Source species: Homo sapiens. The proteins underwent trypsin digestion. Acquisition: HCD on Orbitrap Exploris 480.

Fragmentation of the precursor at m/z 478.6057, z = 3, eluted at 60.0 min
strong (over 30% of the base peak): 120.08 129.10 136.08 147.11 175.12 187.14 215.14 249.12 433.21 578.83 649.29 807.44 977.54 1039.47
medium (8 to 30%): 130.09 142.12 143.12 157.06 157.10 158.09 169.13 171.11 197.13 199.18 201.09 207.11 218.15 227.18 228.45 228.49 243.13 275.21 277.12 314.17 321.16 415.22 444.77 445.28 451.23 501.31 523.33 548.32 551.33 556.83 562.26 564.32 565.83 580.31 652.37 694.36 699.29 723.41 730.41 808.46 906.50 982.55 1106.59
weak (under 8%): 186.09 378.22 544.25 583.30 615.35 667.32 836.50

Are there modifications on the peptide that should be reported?
Modifications to report: none.

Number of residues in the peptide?
Its length is 13 residues.

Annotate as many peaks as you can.
- y1 +K, 147.11
- y2 +K, 275.21
- y3 +C, 378.22
- y5 +TT, 580.31
- y6 +N, 694.36
- y7 +L, 807.44
- y8 +V, 906.50
- y9 +A, 977.54
- y10 +E, 1106.59
- b2 +IT, 215.14
- y1-H2O, 129.10
- y1-NH3, 130.09
- b2-H2O, 197.13
- b8-H2O, 836.50
- a2, 187.14
- internal LEA, 314.17
- internal TLEA, 415.22

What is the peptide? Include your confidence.
ITLEAVLNTTCKK (almost certain, 99%)

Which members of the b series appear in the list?
b2.

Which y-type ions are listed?
y1, y2, y3, y5, y6, y7, y8, y9 and y10.

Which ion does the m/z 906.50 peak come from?
m/z 906.50 corresponds to y8, i.e. the last 8 residues (VLNTTCKK), charge 1+.

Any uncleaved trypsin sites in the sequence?
The number of missed sites is 1: after K12.